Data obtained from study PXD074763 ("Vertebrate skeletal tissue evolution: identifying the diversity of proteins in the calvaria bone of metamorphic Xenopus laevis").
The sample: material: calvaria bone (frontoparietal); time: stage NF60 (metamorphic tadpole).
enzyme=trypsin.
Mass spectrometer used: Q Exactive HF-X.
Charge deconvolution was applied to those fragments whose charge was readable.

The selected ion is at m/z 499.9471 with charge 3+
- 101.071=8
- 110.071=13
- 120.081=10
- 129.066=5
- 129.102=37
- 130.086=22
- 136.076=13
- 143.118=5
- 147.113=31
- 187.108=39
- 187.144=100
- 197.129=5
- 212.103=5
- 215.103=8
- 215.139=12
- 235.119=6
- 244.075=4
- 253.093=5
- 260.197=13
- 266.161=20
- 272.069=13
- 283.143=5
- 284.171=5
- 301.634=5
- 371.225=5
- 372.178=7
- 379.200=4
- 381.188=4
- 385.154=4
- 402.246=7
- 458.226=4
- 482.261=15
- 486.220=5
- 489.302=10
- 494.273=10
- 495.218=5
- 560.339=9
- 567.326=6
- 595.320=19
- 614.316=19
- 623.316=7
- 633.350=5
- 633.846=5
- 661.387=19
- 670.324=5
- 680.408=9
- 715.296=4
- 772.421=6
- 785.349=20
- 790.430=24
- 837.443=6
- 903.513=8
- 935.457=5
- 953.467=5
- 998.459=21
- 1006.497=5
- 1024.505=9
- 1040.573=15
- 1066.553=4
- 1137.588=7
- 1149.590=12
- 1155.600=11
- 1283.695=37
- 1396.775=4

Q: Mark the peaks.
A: a2 (187.144) | y12 (1283.695) | y1-H2O (129.102) | y1 (147.113) | y8 (790.430) | y1-NH3 (130.086) | b5 (595.320) | y7 (661.387) | y10 (1040.573) | immonium H (110.071) | y2 (260.197) | b11-H2O (1149.590) | b2 (215.139) | y11 (1155.600) | y5 (489.302) | p-NH3+++ (494.273) | y6 (560.339) | y9 (903.513) | internal-AG-CO (101.071) | y11-H2O (1137.588) | b7 (837.443) | y8-H2O (772.421) | a5 (567.326) | internal-AG (129.066) | y12-H2O++ (633.350) | internal-DH (253.093) | b2-H2O (197.129) | internal-DHLE (495.218) | y13 (1396.775) | internal-KDH (381.188) | b10 (1066.553)

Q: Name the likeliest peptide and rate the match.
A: TIKDHLETAGTAIK - 0.99

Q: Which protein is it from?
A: Apolipoprotein C-I (apoc1.L, A0A1L8FN76), residues 31 to 44 (not unique: other genes encoding it, 1).

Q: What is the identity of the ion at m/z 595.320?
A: You are looking at b5 at m/z 595.320, which corresponds to the first 5 residues (TIKDH), charge 1+.

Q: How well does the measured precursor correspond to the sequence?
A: The error is -0.3 ppm relative to the theoretical m/z of 499.9472.